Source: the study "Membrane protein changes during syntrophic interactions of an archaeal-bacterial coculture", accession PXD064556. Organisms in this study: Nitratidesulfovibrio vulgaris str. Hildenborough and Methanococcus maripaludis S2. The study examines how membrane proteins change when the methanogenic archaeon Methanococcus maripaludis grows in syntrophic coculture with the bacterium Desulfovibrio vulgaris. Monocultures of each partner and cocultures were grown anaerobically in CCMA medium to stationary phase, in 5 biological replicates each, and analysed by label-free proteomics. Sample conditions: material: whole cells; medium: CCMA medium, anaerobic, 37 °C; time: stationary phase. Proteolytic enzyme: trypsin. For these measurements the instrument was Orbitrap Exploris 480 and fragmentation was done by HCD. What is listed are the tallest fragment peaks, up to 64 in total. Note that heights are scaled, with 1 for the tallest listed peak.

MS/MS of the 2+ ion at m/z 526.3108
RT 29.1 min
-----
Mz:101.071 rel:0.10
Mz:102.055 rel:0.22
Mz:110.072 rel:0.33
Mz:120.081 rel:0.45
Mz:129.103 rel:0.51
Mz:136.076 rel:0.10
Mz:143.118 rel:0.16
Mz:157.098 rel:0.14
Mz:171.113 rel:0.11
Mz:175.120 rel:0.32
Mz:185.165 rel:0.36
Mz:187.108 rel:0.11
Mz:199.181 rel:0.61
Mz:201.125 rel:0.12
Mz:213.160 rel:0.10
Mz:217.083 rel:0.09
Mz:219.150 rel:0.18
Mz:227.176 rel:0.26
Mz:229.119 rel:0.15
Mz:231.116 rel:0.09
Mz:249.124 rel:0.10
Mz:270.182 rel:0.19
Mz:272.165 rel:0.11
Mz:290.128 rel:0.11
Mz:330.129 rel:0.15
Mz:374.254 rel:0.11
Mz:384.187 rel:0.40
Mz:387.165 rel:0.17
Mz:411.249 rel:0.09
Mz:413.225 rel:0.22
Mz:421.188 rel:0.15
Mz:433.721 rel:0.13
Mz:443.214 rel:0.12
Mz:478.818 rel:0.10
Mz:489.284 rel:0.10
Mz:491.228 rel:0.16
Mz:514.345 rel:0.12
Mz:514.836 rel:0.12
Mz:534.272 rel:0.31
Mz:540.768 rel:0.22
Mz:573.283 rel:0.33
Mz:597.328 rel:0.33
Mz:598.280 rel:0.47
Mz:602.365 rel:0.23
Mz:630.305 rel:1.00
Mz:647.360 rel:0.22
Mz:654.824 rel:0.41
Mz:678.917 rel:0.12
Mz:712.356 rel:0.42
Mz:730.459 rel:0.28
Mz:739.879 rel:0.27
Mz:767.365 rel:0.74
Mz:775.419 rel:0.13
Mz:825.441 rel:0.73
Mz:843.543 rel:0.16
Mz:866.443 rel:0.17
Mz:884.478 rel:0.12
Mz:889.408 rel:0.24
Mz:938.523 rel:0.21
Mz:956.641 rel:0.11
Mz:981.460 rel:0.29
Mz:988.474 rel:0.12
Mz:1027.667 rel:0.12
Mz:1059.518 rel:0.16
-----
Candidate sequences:
1. ILLDWHVR (prob. 0.99)
Elemental formula: C50H78N14O11; Calculated mass: 1050.5974 Da; Precursor error: +9.1 ppm; Intensity explained: 23%; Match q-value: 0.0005; Species: Nitratidesulfovibrio vulgaris; Observed mass: 1050.607 Da
Labelled peaks: 110.072 [Imm-H], 175.120 [y1], 199.181 [a2], 227.176 [b2], 411.249 [y3], 413.225 [y6++], 597.328 [y4], 712.356 [y5], 825.441 [y6], 938.523 [y7]
Another precursor seems to contribute: VIGTDEETDLALLKIDAKR [z=4] - 213.160 [b2], 270.182 [b3], 374.254 [y3], 489.284 [y4], 602.365 [y5], 730.459 [y6], 843.543 [y7], 1027.667 [y9]